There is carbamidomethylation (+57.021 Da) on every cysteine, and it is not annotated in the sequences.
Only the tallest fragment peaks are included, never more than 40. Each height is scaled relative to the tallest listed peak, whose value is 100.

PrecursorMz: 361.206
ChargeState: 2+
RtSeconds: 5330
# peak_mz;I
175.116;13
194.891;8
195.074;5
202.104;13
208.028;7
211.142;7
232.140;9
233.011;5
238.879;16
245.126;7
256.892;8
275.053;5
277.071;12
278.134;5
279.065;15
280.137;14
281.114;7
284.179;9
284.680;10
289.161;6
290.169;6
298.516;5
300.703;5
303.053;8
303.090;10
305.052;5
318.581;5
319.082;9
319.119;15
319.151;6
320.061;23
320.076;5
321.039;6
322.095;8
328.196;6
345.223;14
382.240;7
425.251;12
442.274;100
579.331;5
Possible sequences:
  AAHPLGR (confident)
PTMs: none
Formula: C31H52N12O8
Theoretical neutral mass: 720.4031 Da
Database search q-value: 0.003
Source protein: Major capsid protein (gp32, A9J7B7)
Protein positions: 253-259
Taxon: Pseudomonas phage
Interpreted peaks: 175.116 = y1; 211.142 = internal-PL; 232.140 = y2; 280.137 = b3; 290.169 = y5²⁺; 328.196 = y3-NH3; 345.223 = y3; 425.251 = y4-NH3; 442.274 = y4; 579.331 = y5

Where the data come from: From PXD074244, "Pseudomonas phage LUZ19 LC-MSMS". The sample was sourced from Pseudomonas phage LUZ19. Digest: trypsin. Note that the instrument was impact II.